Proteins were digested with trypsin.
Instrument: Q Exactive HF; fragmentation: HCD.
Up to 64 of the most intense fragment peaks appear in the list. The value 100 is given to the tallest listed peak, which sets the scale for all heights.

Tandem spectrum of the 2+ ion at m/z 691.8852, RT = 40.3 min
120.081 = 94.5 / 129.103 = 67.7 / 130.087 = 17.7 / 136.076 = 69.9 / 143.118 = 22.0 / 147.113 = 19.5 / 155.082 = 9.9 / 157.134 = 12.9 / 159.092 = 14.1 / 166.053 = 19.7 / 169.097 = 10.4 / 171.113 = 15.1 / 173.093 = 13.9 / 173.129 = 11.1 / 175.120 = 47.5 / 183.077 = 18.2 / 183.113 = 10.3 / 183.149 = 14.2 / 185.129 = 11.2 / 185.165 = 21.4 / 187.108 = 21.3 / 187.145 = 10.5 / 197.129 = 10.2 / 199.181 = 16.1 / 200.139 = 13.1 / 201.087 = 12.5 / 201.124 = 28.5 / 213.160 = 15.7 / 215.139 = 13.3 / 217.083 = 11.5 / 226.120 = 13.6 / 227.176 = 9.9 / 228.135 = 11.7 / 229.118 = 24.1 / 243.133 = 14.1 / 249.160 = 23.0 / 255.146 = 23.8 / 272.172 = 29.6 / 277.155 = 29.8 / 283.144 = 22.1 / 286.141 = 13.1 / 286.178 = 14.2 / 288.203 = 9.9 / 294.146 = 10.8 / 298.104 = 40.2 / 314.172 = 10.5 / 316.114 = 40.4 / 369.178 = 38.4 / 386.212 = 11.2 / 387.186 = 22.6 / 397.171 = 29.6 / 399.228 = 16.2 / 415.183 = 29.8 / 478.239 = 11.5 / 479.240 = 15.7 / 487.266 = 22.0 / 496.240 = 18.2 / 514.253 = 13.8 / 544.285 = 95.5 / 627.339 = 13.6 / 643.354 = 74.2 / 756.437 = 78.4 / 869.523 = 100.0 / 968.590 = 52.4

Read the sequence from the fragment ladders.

Precursor (2+) at m/z 691.8852: neutral mass 1381.756 Da.

y ions in order from the C-terminus, measured from water plus a proton (19.018):
y1 175.120: +156.102 = R
y2 272.172: +97.052 = P
y3 386.212: +114.040 = N
y4 487.266: +101.054 = T
y5 544.285: +57.019 = G
y6 643.354: +99.069 = V
y7 756.437: +113.083 = L/I
y8 869.523: +113.086 = L/I
y9 968.590: +99.067 = V
From the last y ion to the whole peptide (MH+): 414.17 = unidentified residues

b ions, from the N-terminus, starting at a proton (1.007):
b2 201.087: +200.080 = a gap consistent with A + E, or C + P
b3 316.114: +115.027 = D
b4 415.183: +99.069 = V
b5 514.253: +99.070 = V
b6 627.339: +113.086 = L/I

Sequence with mass gaps: <200.080>DVVLLVGTNPR. Read L as L or I.

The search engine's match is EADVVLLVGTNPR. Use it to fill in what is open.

200.080: EA, 200.080 by calculation
The whole peptide comes to 1381.757 Da, against 1381.756 measured.

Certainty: 99%
Identified fragments: 175.120 is y1 +R | 272.172 is y2 +P | 386.212 is y3 +N | 487.266 is y4 +T | 544.285 is y5 +G | 643.354 is y6 +V | 756.437 is y7 +L | 869.523 is y8 +L | 968.590 is y9 +V | 201.087 is b2 +EA | 316.114 is b3 +D | 415.183 is b4 +V | 514.253 is b5 +V | 627.339 is b6 +L | 255.146 is y2-17 | 183.077 is b2-18 | 298.104 is b3-18 | 397.171 is b4-18 | 496.240 is b5-18 | 173.093 is a2 | 387.186 is a4 | 185.165 is internal-VL-28 | 199.181 is internal-LL-28 | 213.160 is internal-VL | 227.176 is internal-LL | 286.141 is internal-ADV | 314.172 is internal-DVV